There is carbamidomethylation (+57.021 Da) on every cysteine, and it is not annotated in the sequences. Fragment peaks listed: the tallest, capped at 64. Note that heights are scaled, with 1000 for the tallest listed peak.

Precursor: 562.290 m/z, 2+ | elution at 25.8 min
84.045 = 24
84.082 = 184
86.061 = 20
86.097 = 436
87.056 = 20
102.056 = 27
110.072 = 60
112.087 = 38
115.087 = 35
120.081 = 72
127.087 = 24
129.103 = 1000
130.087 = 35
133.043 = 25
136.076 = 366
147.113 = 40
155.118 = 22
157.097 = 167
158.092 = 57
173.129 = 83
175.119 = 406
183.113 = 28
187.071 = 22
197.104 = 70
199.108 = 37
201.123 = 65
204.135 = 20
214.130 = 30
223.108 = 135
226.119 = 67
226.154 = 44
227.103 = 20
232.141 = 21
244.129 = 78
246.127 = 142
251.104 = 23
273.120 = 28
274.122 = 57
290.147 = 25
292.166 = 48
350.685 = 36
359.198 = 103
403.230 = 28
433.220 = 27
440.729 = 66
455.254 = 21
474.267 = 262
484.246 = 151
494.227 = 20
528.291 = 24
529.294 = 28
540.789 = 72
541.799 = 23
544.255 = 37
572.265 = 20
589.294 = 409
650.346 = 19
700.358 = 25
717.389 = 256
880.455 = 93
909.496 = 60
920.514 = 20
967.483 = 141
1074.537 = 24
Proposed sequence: (carb)-ISYKDALDR
Conf.: 99%
Formula: C48H78N14O17
Calculated monoisotopic mass: 1122.5669 Da
Matched intensity: 77%
Bonds covered: 8 of 8
Protein match: Plectin (PLEC, Q15149)
Location: 4581-4589
Protein's organism: Homo sapiens
Observed mass: 1122.565 Da
Residues whose order the peaks leave open: none
Matched peaks:
* 175.119 = y1+
* 290.147 = y2+
* 403.230 = y3+
* 474.267 = y4+
* 589.294 = y5+
* 717.389 = y6+
* 359.198 = y6++
* 880.455 = y7+
* 440.729 = y7++
* 967.483 = y8+
* 484.246 = y8++
* 157.097 = b1+
* 244.129 = b2+
* 158.092 = y1-NH3+
* 273.120 = y2-NH3+
* 572.265 = y5-NH3+
* 700.358 = y6-NH3+
* 350.685 = y6-NH3++
* 226.119 = b2-H2O+
* 129.103 = a1+
* 187.071 = internal DA
* 223.108 = internal SY-CO
* 251.104 = internal SY
* 292.166 = internal YK
* 494.227 = internal SYKD
* 84.082 = immonium K-NH3
* 86.097 = immonium L/I
* 112.087 = immonium R-NH3
* 136.076 = immonium Y

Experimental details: organism=Homo sapiens. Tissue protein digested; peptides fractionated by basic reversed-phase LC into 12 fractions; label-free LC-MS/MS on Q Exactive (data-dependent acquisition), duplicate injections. Experimental condition: material: lung tissue; clinical group: lung squamous cell carcinoma tumor; method: label-free LC-MS/MS, Q Exactive, basic reversed-phase fractionation; fraction: bRPLC fraction 07. The protein sample was treated with trypsin for digestion. Fragmentation | HCD.